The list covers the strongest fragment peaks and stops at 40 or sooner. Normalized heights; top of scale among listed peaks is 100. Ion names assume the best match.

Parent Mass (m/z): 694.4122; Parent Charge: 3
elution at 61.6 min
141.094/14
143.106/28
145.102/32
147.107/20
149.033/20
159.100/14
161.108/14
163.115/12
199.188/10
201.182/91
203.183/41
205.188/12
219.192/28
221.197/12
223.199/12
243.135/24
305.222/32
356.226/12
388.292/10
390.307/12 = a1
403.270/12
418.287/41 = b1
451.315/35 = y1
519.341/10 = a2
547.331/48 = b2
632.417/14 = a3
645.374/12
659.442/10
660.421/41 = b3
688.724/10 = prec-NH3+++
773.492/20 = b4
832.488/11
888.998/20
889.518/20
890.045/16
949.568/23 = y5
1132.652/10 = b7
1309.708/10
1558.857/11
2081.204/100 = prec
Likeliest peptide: (itraq8)-LELLLMDNLRDK(itraq8) [0.90]
Intensity explained: 39% | Bond coverage: 6 of 11 | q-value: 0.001 | Protein match: Integrin alpha-3 (ITGA3, P26006) | Location: 553-564 | Protein's organism: Homo sapiens | Precursor neutral mass: 2080.215 Da | Order taken from the database: L5-D7, N8-D11

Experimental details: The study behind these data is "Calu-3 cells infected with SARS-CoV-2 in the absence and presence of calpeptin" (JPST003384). Sample species: Homo sapiens. Sample conditions: strain: Calu-3; material: cells. Cleaved with trypsin. Acquired on TripleTOF 5600.